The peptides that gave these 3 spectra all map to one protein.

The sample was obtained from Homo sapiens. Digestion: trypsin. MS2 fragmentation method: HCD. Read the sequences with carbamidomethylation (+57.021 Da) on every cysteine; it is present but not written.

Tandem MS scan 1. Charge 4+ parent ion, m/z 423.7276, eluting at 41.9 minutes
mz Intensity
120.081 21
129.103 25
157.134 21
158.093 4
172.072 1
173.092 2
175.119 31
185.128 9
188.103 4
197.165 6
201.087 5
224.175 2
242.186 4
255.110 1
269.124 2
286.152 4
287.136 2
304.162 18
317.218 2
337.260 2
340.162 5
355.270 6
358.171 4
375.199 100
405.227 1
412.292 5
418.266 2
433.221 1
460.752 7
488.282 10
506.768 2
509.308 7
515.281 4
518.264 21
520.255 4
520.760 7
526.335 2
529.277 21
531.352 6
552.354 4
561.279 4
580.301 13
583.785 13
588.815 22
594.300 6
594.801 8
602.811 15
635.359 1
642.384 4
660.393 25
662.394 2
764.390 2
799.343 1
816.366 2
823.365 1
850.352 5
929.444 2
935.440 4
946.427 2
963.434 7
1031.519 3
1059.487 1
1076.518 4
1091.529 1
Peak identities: y1 = 175.119 | y2 = 304.162 | y3 = 375.199 | y3^2 = 188.103 | y4 = 488.282 | y6 = 764.390 | y7^2 = 460.752 | y8^2 = 518.264 | y9^2 = 583.785 | b2 = 242.186 | b3 = 355.270 | b4 = 412.292 | b5 = 526.335 | b9^2 = 529.277 | b10^2 = 602.811 | y1-NH3 = 158.093 | y2-H2O = 286.152 | y2-NH3 = 287.136 | y3-NH3 = 358.171 | b2-H2O = 224.175 | b3-H2O = 337.260 | b5-NH3 = 509.308 | b9-NH3^2 = 520.760 | b10-NH3^2 = 594.300 | internal IA-CO = 157.134 | internal GN = 172.072 | internal AE-CO = 173.092 | internal IA = 185.128 | internal AE = 201.087 | internal REF = 433.221 | Imm-F = 120.081 | b10-NH3^2 iso1 = 594.801
Candidate sequences:
1) KLIGNMDREFIAER (almost certain)

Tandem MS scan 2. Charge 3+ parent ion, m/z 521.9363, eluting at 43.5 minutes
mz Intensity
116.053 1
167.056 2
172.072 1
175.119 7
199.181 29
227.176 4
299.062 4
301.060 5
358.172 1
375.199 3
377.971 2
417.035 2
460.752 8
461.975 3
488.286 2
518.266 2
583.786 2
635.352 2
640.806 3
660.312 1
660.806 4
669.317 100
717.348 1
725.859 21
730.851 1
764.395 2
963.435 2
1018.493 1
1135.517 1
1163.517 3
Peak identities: y1 = 175.119 | y3 = 375.199 | y4 = 488.286 | y5 = 635.352 | y6 = 764.395 | y7^2 = 460.752 | y8^2 = 518.266 | y9^2 = 583.786 | y10^2 = 640.806 | y11^2 = 669.317 | y12^2 = 725.859 | b2 = 227.176 | y3-NH3 = 358.172 | y8-NH3 = 1018.493 | y11-H2O^2 = 660.312 | y11-NH3^2 = 660.806 | y12-NH3^2 = 717.348 | a2 = 199.181 | internal GN = 172.072
Candidate sequences:
1) LIGNMDREFIAER (almost certain)

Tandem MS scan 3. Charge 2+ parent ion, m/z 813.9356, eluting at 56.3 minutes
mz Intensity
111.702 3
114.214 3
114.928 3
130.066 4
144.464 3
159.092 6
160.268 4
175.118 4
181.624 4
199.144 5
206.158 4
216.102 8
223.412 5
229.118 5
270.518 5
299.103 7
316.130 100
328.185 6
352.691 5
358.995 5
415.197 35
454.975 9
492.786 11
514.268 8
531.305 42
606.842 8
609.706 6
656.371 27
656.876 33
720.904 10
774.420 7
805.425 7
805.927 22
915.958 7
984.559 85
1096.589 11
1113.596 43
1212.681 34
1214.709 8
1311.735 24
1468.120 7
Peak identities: y1 = 175.118 | y4 = 531.305 | y6 = 774.420 | y8 = 984.559 | y8^2 = 492.786 | y9 = 1113.596 | y10 = 1212.681 | y10^2 = 606.842 | y11 = 1311.735 | y11^2 = 656.371 | y12^2 = 720.904 | b2 = 316.130 | b3 = 415.197 | b4 = 514.268 | b9 = 1096.589 | parent-NH3^2 = 805.425 | internal VV = 199.144 | internal EV = 229.118 | internal EVV = 328.185 | Imm-W = 159.092 | y11^2 iso1 = 656.876
Candidate sequences:
1) WEVVEPLKDIGWR (almost certain)

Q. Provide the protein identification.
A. PX domain-containing protein kinase-like protein (PXK, Q7Z7A4).

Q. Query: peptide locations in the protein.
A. KLIGNMDREFIAER (79-92), LIGNMDREFIAER (80-92), WEVVEPLKDIGWR (146-158).

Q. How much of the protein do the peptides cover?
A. The peptides cover 27 of the 578 residues, i.e. 5%.